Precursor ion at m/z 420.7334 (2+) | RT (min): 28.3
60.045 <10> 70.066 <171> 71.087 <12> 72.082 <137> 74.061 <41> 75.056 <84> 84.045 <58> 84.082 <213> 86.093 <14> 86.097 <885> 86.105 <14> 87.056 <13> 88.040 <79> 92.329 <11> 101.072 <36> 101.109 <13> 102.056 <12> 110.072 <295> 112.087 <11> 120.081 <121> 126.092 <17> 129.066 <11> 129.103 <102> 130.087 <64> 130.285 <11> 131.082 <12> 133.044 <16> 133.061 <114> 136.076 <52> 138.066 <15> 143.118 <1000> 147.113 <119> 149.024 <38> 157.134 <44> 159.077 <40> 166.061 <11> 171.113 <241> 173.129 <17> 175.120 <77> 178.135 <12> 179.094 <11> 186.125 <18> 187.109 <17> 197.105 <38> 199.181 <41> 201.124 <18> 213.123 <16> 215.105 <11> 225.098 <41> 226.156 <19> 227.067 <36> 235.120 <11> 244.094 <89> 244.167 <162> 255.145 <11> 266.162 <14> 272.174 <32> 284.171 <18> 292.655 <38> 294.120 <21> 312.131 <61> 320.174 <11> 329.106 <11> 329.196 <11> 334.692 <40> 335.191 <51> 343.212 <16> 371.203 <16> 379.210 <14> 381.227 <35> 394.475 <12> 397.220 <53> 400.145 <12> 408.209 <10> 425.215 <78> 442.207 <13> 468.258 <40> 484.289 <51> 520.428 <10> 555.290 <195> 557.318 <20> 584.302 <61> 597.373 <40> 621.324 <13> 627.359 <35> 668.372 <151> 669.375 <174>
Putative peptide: DQLLSHK (prob. 0.98)
Chemical formula: C36H61N11O12; Monoisotopic mass: 839.4501 Da; Error: +2.5 ppm; Share of listed intensity explained: 35%; Cleavages seen: 5 of 6; Protein: E3 ubiquitin-protein ligase listerin (Ltn1, Q6A009); Protein positions: 1357-1363; Organism: Mus musculus; Neutral mass: 839.452 Da
Fragment annotation: S immonium 60.045; Q-NH3 immonium 84.045; K-NH3 immonium 84.082; L/I immonium 86.097; a1+ 88.040; Q immonium 101.072; K immonium 101.109; H immonium 110.072; y1-H2O+ 129.103; y1-NH3+ 130.087; y1+ 147.113; b2-NH3+ 227.067; b2+ 244.094; y2-H2O+ 266.162; y2+ 284.171; y3+ 371.203; y4+ 484.289; y5+ 597.373
Probable co-eluting peptide: GILSSHPK/2 at m/z 419.74, with b2+ 171.113; y2+ 244.167; y3+ 381.227; y4+ 468.258; y5+ 555.290; y6+ 668.372

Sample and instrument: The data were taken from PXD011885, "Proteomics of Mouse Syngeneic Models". The analysed material came from Mus musculus. Experimental condition: strain: EL4; tumor type: T cell lymphoma; extract: membrane-enriched fraction. Cleaved with trypsin. Data were collected with HCD fragmentation on Q Exactive.